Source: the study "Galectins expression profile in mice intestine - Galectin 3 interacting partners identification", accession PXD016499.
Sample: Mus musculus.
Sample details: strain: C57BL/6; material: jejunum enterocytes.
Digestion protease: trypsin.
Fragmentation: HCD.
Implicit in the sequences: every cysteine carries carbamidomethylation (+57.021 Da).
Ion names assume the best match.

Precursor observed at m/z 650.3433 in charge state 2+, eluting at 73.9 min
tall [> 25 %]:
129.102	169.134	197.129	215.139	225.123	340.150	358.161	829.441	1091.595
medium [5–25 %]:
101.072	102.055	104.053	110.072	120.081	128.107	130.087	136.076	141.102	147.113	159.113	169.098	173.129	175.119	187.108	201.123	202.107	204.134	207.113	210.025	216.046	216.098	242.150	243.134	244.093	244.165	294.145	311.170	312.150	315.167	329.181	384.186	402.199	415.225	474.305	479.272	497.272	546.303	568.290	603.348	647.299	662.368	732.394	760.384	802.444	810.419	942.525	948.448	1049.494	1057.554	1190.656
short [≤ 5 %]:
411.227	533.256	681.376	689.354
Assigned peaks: 175.12 is y1; 474.31 is y4; 603.35 is y5; 732.39 is y6; 829.44 is y7; 415.23 is y7^2+; 942.53 is y8; 1057.55 is y9; 243.13 is b2; 358.16 is b3; 225.12 is b2-H2O; 340.15 is b3-H2O; 102.06 is a1; 215.14 is a2; 159.11 is VS-CO internal; 169.10 is VS-H2O internal; 187.11 is VS internal
Assignment: ELDLPEELVSR (confidence 99%)
Modifications: none; Elemental formula: C56H94N14O21; Monoisotopic mass: 1298.6718 Da; Mass error: +0.2 ppm; Explained intensity: 44%; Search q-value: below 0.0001; Residues whose order the peaks leave open: E1-L2, L8-S10